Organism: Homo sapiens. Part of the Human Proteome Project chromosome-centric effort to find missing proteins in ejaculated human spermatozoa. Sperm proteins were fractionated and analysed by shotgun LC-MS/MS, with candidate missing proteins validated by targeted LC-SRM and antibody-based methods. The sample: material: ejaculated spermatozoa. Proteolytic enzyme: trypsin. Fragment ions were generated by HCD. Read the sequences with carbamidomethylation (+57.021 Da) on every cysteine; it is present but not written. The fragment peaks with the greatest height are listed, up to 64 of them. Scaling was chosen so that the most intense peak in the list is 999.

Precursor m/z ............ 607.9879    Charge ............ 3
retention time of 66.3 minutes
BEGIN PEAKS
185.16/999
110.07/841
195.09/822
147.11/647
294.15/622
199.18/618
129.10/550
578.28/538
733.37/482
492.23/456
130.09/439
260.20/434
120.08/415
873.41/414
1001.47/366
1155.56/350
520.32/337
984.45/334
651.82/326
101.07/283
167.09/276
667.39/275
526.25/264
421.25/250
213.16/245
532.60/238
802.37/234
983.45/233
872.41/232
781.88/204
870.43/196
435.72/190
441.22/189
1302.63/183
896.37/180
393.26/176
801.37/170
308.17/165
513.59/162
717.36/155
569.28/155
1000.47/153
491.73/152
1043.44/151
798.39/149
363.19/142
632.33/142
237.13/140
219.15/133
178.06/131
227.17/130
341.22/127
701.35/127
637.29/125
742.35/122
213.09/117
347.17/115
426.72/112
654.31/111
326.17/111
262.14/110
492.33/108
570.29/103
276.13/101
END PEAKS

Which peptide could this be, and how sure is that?
1. LLGHVFPSTHTENELK [very high]

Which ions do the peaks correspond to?
imm. H = 110.07 | GH internal = 195.09 | y(1) = 147.11 | GHV internal = 294.15 | a(2) = 199.18 | y(1)-H2O = 129.10 | y(10)++ = 578.28 | y(6) = 733.37 | y(1)-NH3 = 130.09 | y(2) = 260.20 | imm. F = 120.08 | y(10) = 1155.56 | b(5) = 520.32 | y(11)++ = 651.82 | GH-CO internal = 167.09 | b(6) = 667.39 | b(4) = 421.25 | y(14)+++ = 532.60 | b(14)++ = 781.88 | y(7) = 870.43 | y(7)++ = 435.72 | GHVF internal = 441.22 | y(11) = 1302.63 | a(4) = 393.26 | LGH internal = 308.17 | y(13)+++ = 513.59 | b(13)++ = 717.36 | y(10)-H2O++ = 569.28 | y(14)++ = 798.39 | y(5) = 632.33 | HV internal = 237.13 | b(2) = 227.17 | y(12)++ = 701.35 | y(7)-H2O++ = 426.72 | a(5) = 492.33 | y(15)+++ = 570.29